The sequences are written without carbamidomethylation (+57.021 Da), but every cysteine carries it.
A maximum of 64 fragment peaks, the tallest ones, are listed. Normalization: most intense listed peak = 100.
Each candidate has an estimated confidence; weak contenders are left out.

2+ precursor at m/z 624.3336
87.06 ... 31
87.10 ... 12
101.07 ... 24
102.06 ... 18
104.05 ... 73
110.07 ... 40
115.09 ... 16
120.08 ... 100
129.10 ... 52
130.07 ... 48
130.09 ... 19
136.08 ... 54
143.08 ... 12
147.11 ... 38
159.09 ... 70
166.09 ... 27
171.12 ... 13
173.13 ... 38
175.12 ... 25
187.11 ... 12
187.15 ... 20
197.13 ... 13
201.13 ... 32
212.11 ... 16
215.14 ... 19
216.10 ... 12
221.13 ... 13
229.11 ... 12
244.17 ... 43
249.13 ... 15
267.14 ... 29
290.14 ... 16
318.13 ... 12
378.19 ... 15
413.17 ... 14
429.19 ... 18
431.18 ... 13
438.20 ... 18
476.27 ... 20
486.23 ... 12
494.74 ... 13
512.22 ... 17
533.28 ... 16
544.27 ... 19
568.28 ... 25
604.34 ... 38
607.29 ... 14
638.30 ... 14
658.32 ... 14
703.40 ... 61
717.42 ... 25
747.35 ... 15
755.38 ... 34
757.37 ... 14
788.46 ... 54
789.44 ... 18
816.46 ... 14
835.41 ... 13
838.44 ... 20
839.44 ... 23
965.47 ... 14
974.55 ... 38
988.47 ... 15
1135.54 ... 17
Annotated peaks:
147.11,y1
476.27,y4
604.34,y5
717.42,y6
788.46,y7
974.55,y8
143.08,b2
129.10,y1-H2O
130.09,y1-NH3
115.09,a2
101.07,imm. Q
102.06,imm. E
104.05,imm. M
159.09,imm. W
Proposed peptide: AAMWALQTVEK
Conf.: near certain
Modifications: none
Chemical formula: C56H90N14O16S
Monoisotopic mass: 1246.6380 Da
Error: +11.7 ppm
Intensity explained: 31%
Bond coverage: 7 of 10
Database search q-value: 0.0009
Species: Homo sapiens
Observed mass: 1246.653 Da
Specificity: one end was not made by the enzyme
Order not fixed by the main ion series: T8-E10

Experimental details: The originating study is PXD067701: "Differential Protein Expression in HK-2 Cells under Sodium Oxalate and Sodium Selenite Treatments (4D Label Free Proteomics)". Species of origin: Homo sapiens. Sample conditions: strain: HK-2; material: cells. Protease: trypsin. Data were collected with HCD fragmentation on Q Exactive.